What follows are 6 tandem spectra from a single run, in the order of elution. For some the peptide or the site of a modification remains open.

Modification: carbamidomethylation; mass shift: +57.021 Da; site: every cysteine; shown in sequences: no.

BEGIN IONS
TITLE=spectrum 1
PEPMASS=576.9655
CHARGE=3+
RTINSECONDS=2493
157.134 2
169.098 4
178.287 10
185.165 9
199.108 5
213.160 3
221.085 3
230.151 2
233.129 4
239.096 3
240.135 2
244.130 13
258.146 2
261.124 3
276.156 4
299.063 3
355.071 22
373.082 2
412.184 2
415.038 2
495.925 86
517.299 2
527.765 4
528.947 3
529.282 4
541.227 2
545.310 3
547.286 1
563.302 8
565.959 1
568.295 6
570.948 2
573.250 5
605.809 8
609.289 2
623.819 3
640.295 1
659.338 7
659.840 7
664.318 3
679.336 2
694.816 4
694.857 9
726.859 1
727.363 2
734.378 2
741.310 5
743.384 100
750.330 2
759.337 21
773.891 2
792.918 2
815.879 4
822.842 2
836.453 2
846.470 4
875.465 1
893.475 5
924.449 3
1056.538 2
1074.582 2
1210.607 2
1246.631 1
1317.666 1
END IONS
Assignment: SGVPAAGDEVTVVRDEK
Reliability: near certain
Not ruled out: none found
Ions assigned: 743.384 -> y14²⁺; 495.925 -> y14³⁺; 244.130 -> b3; 694.857 -> y13²⁺; 659.840 -> y12²⁺ isotope; 659.338 -> y12²⁺; 276.156 -> y2; 529.282 -> y15³⁺ isotope; 846.470 -> y7; 623.819 -> y11²⁺; 528.947 -> y15³⁺; 258.146 -> y2-H2O; 240.135 -> int PAA; 412.184 -> int PAAGD; 541.227 -> int PAAGDE; 1074.582 -> y9; 792.918 -> y15²⁺; 734.378 -> y14-H2O²⁺; 547.286 -> y4; 1317.666 -> y12; 1246.631 -> y11

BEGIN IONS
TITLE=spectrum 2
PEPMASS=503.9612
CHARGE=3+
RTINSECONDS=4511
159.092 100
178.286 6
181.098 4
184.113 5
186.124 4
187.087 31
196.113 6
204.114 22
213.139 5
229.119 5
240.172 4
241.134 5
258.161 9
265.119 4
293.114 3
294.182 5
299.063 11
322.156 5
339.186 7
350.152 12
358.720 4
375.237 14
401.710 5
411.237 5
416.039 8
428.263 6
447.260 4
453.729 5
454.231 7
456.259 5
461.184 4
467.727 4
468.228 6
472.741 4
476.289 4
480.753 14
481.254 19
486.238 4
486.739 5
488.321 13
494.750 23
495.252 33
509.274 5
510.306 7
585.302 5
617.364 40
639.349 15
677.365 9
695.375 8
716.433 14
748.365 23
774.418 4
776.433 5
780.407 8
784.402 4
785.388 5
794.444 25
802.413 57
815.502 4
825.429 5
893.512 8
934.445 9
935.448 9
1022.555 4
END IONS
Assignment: no reliable match

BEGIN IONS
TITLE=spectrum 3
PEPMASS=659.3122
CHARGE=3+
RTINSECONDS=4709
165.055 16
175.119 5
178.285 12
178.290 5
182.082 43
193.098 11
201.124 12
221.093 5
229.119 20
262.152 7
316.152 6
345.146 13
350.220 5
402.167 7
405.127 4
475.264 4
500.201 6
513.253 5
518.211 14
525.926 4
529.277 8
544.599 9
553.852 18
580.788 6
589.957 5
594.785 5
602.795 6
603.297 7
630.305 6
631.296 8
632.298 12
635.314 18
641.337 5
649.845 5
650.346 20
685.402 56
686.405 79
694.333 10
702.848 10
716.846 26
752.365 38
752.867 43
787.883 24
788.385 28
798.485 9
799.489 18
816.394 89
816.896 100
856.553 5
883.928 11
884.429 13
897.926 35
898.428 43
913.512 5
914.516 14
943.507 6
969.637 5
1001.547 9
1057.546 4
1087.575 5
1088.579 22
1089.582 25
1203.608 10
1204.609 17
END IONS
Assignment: FPHAFSHIFAGGYAAGYY
Reliability: very likely
Not ruled out: none found
Ions assigned: 816.896 -> b16²⁺ isotope; 816.394 -> b16²⁺; 898.428 -> b17²⁺ isotope; 182.082 -> y1; 752.867 -> b14²⁺ isotope; 752.365 -> b14²⁺; 897.926 -> b17²⁺; 788.385 -> b15²⁺ isotope; 716.846 -> b13²⁺; 787.883 -> b15²⁺; 635.314 -> b12²⁺; 345.146 -> y2; 402.167 -> y3

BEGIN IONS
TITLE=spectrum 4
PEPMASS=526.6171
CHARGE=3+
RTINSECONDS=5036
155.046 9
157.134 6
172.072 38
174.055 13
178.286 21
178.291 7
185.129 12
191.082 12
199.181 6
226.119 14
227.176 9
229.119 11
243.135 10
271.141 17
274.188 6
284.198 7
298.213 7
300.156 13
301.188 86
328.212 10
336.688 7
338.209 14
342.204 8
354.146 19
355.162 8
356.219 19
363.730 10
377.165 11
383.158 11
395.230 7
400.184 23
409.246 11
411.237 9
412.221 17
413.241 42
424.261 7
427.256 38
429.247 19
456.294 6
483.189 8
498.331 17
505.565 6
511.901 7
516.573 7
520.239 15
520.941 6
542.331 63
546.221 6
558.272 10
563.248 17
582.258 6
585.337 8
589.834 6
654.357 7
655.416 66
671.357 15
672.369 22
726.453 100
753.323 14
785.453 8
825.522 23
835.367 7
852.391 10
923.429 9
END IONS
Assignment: GNVEYW(kyn)VALIQPGK
Reliability: very likely
Not ruled out: none found
Ions assigned: 726.453 -> y7; 301.188 -> y3; 655.416 -> y6; 542.331 -> y5; 172.072 -> b2; 400.184 -> b4; 825.522 -> y8; 354.146 -> int YW(kyn); 429.247 -> y4; 412.221 -> y4-NH3; 271.141 -> b3; 563.248 -> b5; 753.323 -> b6; 226.119 -> int QP; 185.129 -> int AL; 229.119 -> int VE; 383.158 -> b4-NH3; 852.391 -> b7; 328.212 -> y6²⁺; 363.730 -> y7²⁺; 155.046 -> b2-NH3; 923.429 -> b8; 411.237 -> y4-H2O; 227.176 -> int LI; 483.189 -> int EYW(kyn); 654.357 -> y11²⁺; 284.198 -> int VAL; 298.213 -> int ALI; 835.367 -> b7-NH3; 582.258 -> int VEYW(kyn); 520.941 -> p-NH3³⁺; 157.134 -> int AL-CO; 199.181 -> int LI-CO; 589.834 -> y10²⁺; 546.221 -> b5-NH3

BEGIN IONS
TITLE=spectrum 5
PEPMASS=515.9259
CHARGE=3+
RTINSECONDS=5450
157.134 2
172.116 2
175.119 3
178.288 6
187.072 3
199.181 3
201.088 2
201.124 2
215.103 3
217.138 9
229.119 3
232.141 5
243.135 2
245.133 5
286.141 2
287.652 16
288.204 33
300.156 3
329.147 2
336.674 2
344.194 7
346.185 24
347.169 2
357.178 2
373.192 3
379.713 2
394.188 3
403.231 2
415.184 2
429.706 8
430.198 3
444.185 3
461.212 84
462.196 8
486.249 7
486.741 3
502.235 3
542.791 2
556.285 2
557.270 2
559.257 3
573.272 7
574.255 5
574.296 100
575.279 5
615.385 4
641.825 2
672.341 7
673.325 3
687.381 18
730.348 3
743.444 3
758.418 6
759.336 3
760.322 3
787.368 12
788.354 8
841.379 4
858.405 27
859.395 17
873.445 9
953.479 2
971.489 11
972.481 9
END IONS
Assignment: MLQEAVDALLDNGR selected as M+1
Reliability: very likely
Not ruled out: none found
Ions assigned: 574.296 -> y5; 461.212 -> y4; 858.405 -> b8; 346.185 -> y3; 687.381 -> y6; 287.652 -> y5²⁺; 787.368 -> b7; 971.489 -> b9; 217.138 -> a2; 873.445 -> y8; 573.272 -> b5; 344.194 -> y6²⁺; 672.341 -> b6; 758.418 -> y7; 245.133 -> b2; 232.141 -> y2; 841.379 -> b8-NH3; 229.119 -> int LD; 215.103 -> int VD; 175.119 -> y1; 444.185 -> y4-NH3; 373.192 -> b3; 502.235 -> b4; 187.072 -> int DA; 300.156 -> int EAV; 329.147 -> int QEA; 201.088 -> int EA; 357.178 -> int AVDA; 953.479 -> b9-H2O; 557.270 -> y5-NH3; 556.285 -> y5-H2O; 379.713 -> y7²⁺; 641.825 -> y12-H2O²⁺; 201.124 -> int LD-CO; 286.141 -> int AVD; 415.184 -> int EAVD

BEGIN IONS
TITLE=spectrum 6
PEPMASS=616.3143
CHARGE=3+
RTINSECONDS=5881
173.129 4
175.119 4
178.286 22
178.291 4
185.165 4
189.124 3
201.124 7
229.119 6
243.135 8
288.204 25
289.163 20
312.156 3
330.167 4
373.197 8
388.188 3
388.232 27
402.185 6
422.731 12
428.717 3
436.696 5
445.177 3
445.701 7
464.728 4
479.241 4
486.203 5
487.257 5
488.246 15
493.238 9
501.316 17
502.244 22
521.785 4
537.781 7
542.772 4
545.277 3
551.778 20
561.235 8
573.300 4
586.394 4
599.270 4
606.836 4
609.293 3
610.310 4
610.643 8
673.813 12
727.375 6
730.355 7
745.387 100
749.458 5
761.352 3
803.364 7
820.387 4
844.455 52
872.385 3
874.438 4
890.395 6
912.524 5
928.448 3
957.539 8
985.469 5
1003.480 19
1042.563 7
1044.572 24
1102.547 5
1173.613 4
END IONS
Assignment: unknown

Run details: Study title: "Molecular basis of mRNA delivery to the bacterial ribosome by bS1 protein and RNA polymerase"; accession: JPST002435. The sample under study is from Escherichia coli. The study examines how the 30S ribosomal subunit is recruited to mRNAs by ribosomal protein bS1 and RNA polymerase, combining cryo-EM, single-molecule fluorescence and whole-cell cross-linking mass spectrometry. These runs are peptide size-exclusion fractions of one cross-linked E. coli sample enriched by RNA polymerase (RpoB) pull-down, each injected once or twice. Proteins were digested with trypsin. Instrument used: Orbitrap Fusion Lumos. Fragmentation used: HCD.